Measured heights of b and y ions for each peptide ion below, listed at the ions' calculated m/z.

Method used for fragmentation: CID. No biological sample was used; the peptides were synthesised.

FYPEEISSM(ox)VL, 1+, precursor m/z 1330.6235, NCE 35
378.206 1 y3
408.192 1 b3
465.238 1 y4
537.234 1 b4
552.270 3 y5
665.354 5 y6
666.277 4 b5
779.361 30 b6
794.396 3 y7
866.393 9 b7
923.439 1 y8
953.425 8 b8
1020.492 92 y9
1100.460 35 b9
1183.555 1 y10
1199.529 100 b10

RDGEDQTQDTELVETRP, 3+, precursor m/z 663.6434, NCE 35
187.113 1 y3++
272.135 1 b2
272.172 1 y2
287.117 1 b5++
301.169 1 y5++
329.157 1 b3
351.146 1 b6++
357.711 1 y6++
373.219 1 y3
401.670 1 b7++
422.232 1 y7++
458.199 1 b4
465.699 1 b8++
472.756 1 y8++
502.262 4 y4
523.213 1 b9++
530.269 1 y9++
573.737 2 b10++
594.299 1 y10++
601.330 3 y5
638.258 5 b11++
694.800 5 b12++
701.285 1 b6
708.852 1 y12++
714.414 2 y6
744.334 5 b13++
766.365 1 y13++
802.333 1 b7
808.855 6 b14++
830.887 1 y14++
843.457 1 y7
859.379 5 b15++
859.397 5 y15++
916.911 1 y16++
930.391 1 b8
937.430 100 b16++
944.505 1 y8
1045.418 1 b9
1059.532 1 y9
1146.466 1 b10
1187.590 1 y10
1275.508 1 b11
1388.592 1 b12
1416.697 1 y12
1616.703 1 b14

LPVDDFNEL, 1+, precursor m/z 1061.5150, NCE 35
310.213 1 b3
375.187 3 y3
425.239 12 b4
522.256 12 y4
540.266 25 b5
637.283 2 y5
687.335 23 b6
752.310 4 y6
801.378 33 b7
851.378 2 y7
930.420 100 b8
948.431 31 y8

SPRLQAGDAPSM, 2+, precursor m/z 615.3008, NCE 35
185.092 4 b2
237.090 6 y2
327.190 1 b6++
334.143 58 y3
341.193 3 b3
405.180 15 y4
413.214 1 b8++
448.733 3 b9++
454.277 6 b4
497.259 12 b10++
520.207 2 y5
523.258 6 y10++
540.775 16 b11++
571.785 5 y11++
577.229 6 y6
582.336 25 b5
648.266 8 y7
653.373 11 b6
710.394 2 b7
776.324 2 y8
825.421 24 b8
889.408 3 y9
896.458 100 b9
993.511 1 b10
1045.510 1 y10
1080.543 2 b11

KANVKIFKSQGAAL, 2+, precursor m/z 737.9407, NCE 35
274.176 1 y3
314.182 2 b3
331.198 2 y4
401.253 1 b7++
411.229 1 y8++
413.251 17 b4
459.256 5 y5
465.300 2 b8++
508.816 4 b9++
531.819 3 y10++
541.346 26 b5
546.288 12 y6
572.846 19 b10++
581.353 2 y11++
601.356 13 b11++
636.875 83 b12++
638.375 20 y12++
654.430 37 b6
672.393 100 b13++
673.893 74 y13++
674.383 74 y7
801.498 28 b7
821.452 58 y8
929.593 32 b8
934.536 52 y9
1016.625 9 b9
1062.631 46 y10
1144.684 15 b10
1161.699 7 y11
1201.705 2 b11
1272.742 2 b12
1275.742 4 y12
1343.779 1 b13
1346.779 2 y13

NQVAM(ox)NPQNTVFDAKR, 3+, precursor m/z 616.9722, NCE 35
175.119 1 y1
187.629 1 y3++
243.109 11 b2
245.143 1 y4++
303.214 1 y2
318.677 1 y5++
342.177 8 b3
368.211 1 y6++
374.251 1 y3
413.214 1 b4
418.735 1 y7++
475.756 1 y8++
489.278 1 y4
560.250 1 b5
588.312 4 y10++
636.346 3 y5
645.333 4 y11++
674.293 1 b6
718.851 13 y12++
735.415 1 y6
754.370 71 y13++
803.904 100 y14++
836.462 1 y7
867.933 1 y15++
899.404 1 b8
950.505 1 y8
1013.447 1 b9
1078.564 1 y9
1114.495 1 b10
1175.617 1 y10
1213.563 1 b11
1289.660 1 y11
1360.631 1 b12
1475.658 1 b13
1546.695 1 b14

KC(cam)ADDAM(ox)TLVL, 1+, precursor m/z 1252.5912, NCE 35
360.170 1 b3
445.302 1 y4
475.197 3 b4
590.224 11 b5
592.337 1 y5
661.261 5 b6
663.375 1 y6
778.401 1 y7
808.296 6 b7
893.428 1 y8
909.344 5 b8
964.466 1 y9
1022.428 40 b9
1121.497 100 b10
1124.496 2 y10

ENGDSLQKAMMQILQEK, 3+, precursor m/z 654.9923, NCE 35
244.093 8 b2
259.153 2 y4++
276.155 13 y2
301.114 3 b3
315.695 4 y5++
379.724 7 y6++
404.214 53 y3
416.141 4 b4
436.709 7 b8++
445.244 29 y7++
472.228 6 b9++
503.173 9 b5
510.764 21 y8++
517.298 100 y4
537.748 13 b10++
546.283 20 y9++
603.268 20 b11++
610.331 33 y10++
616.257 20 b6
630.382 62 y5
667.297 14 b12++
674.360 20 y11++
723.839 32 b13++
730.902 17 y12++
744.316 6 b7
758.441 57 y6
774.418 27 y13++
780.381 38 b14++
831.931 13 y14++
844.411 23 b15++
860.442 76 y15++
872.411 12 b8
889.481 63 y7
908.932 15 b16++
917.464 7 y16++
943.448 9 b9
1020.522 15 y8
1074.488 5 b10
1091.559 4 y9
1205.529 3 b11
1219.654 1 y10
1333.588 1 b12
1446.672 1 b13
1460.796 1 y12
1559.756 1 b14

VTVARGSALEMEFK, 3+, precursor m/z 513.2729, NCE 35
147.113 1 y1
201.123 7 b2
212.116 1 y3++
264.169 1 b5++
277.636 1 y4++
294.181 3 y2
300.192 1 b3
336.195 1 b7++
342.157 1 y5++
371.229 1 b4
371.714 2 b8++
398.699 3 y6++
423.224 1 y3
428.256 4 b9++
434.218 1 y7++
492.777 6 b10++
527.330 1 b5
554.264 4 y4
558.298 1 b11++
584.295 2 y10++
584.352 2 b6
619.814 14 y11++
622.819 3 b12++
669.348 100 y12++
671.383 1 b7
683.307 7 y5
696.353 2 b13++
719.872 26 y13++
742.421 3 b8
796.391 2 y6
855.505 1 b9
867.428 1 y7
954.460 1 y8
984.547 1 b10
1011.482 1 y9

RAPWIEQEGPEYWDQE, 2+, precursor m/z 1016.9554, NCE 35
325.198 2 b3
391.146 8 y3
511.278 16 b4
534.267 3 b9++
577.225 24 y4
624.362 42 b5
647.315 6 b11++
728.846 13 b12++
740.289 22 y5
753.404 55 b6
821.886 27 b13++
869.331 32 y6
879.400 16 b14++
881.463 46 b7
943.429 100 b15++
966.384 43 y7
1010.505 14 b8
1023.405 9 y8
1067.527 41 b9
1152.448 25 y9
1164.580 3 b10
1280.507 21 y10
1293.622 59 b11
1409.549 23 y11
1456.686 67 b12
1522.633 9 y12
1642.765 48 b13
1708.713 1 y13
1757.792 24 b14
1805.765 18 y14
1876.802 1 y15
1885.850 1 b15